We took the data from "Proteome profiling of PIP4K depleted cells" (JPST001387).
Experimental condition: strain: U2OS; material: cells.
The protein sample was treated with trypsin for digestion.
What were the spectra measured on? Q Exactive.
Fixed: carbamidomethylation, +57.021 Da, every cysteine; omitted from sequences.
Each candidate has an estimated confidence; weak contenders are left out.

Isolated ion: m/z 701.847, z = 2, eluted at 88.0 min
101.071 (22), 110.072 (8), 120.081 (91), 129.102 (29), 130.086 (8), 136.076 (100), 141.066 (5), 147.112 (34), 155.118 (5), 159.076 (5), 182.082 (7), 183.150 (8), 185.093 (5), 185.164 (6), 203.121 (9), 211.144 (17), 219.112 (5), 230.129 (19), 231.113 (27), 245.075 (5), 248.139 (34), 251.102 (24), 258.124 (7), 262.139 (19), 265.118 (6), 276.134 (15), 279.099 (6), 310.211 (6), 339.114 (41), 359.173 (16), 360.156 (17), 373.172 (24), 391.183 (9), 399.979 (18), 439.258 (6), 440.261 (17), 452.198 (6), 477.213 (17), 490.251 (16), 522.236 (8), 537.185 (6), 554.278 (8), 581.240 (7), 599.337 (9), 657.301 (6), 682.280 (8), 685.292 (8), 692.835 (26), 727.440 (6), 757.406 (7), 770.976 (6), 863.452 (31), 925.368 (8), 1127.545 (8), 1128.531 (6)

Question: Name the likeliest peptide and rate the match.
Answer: QFTYYPLVEDK
Confidence: secure, 99%

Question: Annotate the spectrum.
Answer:
101.071: a1
120.081: immonium F
129.102: y1-H2O
130.086: y1-NH3
136.076: immonium Y
147.112: y1
183.150: internal PL-CO
211.144: internal PL
245.075: internal ED
248.139: a2
258.124: b2-H2O
262.139: y2
265.118: internal TY
276.134: b2
310.211: internal PLV
359.173: b3-H2O
360.156: b3-NH3
373.172: y3-H2O
391.183: y3
439.258: internal PLVE
490.251: y4
522.236: b4-H2O
685.292: b5-H2O
863.452: y7

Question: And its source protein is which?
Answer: Nuclear factor NF-kappa-B p100 subunit (NFKB2, Q00653), residues 322 to 332.